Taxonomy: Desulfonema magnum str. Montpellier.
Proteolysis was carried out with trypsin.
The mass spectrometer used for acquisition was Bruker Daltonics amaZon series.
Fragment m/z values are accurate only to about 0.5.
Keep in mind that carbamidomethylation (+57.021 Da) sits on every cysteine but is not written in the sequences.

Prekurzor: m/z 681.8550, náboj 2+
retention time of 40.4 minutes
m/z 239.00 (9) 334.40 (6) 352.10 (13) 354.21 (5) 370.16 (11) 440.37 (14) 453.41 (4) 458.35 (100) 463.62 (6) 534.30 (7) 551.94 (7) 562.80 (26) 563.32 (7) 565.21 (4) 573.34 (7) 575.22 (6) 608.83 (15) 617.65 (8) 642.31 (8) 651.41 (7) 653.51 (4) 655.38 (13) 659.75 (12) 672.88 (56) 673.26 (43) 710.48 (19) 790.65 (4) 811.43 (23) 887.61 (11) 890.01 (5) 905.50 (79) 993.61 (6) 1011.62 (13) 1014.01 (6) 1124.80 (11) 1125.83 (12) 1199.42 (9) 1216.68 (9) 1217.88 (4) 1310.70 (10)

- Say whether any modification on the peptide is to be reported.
  Modifications to report: none.

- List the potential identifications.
  THLSLTHDPTLK
Chance of being right: 99%

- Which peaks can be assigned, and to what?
  b2+	239.00
b3-H2O+	334.40
b3+	352.10
y4-H2O+	440.37
b8++	453.41
y4+	458.35
b5-H2O+	534.30
y10++	562.80
y5+	573.34
b11++	608.83
b6+	653.51
p-H2O++	672.88
y6+	710.48
b7+	790.65
y7+	811.43
b8-H2O+	887.61
b8+	905.50
y9-H2O+	993.61
y9+	1011.62
y10+	1124.80
b11+	1216.68
b11+ iso1	1217.88